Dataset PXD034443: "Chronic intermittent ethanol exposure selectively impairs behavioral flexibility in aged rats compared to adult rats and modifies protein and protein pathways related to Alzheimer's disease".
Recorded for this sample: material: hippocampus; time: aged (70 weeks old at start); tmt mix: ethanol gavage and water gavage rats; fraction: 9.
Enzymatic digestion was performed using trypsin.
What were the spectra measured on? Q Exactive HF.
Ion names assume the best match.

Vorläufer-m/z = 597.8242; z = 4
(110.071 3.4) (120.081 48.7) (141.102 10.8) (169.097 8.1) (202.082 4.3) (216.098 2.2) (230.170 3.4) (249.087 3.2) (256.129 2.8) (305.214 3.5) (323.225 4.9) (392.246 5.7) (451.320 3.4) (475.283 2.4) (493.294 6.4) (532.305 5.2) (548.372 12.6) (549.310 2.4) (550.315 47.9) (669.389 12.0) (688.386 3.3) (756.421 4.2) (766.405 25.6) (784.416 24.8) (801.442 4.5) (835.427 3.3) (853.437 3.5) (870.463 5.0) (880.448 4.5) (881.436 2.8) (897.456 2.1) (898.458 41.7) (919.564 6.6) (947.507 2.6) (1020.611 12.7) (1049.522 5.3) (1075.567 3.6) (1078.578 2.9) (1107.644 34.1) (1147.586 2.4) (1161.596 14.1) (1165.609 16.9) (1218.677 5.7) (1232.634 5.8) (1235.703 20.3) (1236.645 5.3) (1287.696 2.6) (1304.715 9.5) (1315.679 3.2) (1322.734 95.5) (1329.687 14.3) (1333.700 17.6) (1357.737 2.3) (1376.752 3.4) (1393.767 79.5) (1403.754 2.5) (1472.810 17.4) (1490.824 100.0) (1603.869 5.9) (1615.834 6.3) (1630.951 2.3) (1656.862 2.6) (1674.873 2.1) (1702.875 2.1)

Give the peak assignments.
451.320 y_1+ +K[TMTpro]; 548.372 y_2+ +P; 919.564 y_5+ +SQR; 1020.611 y_6+ +T; 1107.644 y_7+ +S; 1235.703 y_8+ +Q; 1322.734 y_9+ +S; 1393.767 y_10+ +A; 1490.824 y_11+ +P; 392.246 b_1+ +[TMTpro]-S; 493.294 b_2+ +T; 550.315 b_3+ +G; 784.416 b_5+ +FS; 898.458 b_6+ +N; 1218.677 y_8-NH3+; 1304.715 y_9-H2O+; 1376.752 y_10-NH3+; 688.386 y_10-H2O++; 1472.810 y_11-H2O+; 1674.873 y_13-NH3+; 475.283 b_2-H2O+; 532.305 b_3-H2O+; 766.405 b_5-H2O+; 880.448 b_6-H2O+; 881.436 b_6-NH3+; 1049.522 b_8-NH3+; 756.421 a_5+; 870.463 a_6+; 141.102 PA-CO internal; 169.097 PA internal; 202.082 SN internal; 216.098 SQ internal; 256.129 PAS internal; 120.081 imm. F; 305.214 whole tag

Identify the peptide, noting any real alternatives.
[TMTpro]-STGFSNPASQSTSQRPK[TMTpro] (99%)